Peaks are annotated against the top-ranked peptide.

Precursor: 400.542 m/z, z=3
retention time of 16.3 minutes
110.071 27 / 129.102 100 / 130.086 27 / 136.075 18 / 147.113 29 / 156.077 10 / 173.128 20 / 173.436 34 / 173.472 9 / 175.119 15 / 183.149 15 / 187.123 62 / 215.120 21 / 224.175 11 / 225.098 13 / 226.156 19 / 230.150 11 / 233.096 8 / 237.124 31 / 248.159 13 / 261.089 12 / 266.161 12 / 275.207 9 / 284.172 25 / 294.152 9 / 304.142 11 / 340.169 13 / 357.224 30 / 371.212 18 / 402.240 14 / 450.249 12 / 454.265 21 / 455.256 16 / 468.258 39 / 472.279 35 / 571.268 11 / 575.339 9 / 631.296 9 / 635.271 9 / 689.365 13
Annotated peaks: 129.102 -> y1-H2O+ | 468.258 -> y4+ | 472.279 -> b4+ | 147.113 -> y1+ | 130.086 -> y1-NH3+ | 110.071 -> imm(H) | 284.172 -> y2+ | 454.265 -> b4-H2O+ | 455.256 -> b4-NH3+ | 266.161 -> y2-H2O+ | 450.249 -> y4-H2O+ | 224.175 -> b2-H2O+ | 631.296 -> y5+
Candidates:
* KLETPM[Dioxidation]PSHK, probability 0.90
PTMs: dioxidation on M6
Elemental formula: C51H86N14O17S
Bond coverage: 5 of 9
Protein match: Acetate kinase (ackA, Q8RED7)
Taxon: Fusobacterium nucleatum

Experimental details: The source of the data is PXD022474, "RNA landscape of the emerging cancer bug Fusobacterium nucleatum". Biological source: Fusobacterium nucleatum subsp. nucleatum ATCC 23726. Recorded for this sample: strain: ATCC 23726. Proteins were cut into peptides with trypsin. Instrument: Orbitrap Fusion; fragmentation: HCD.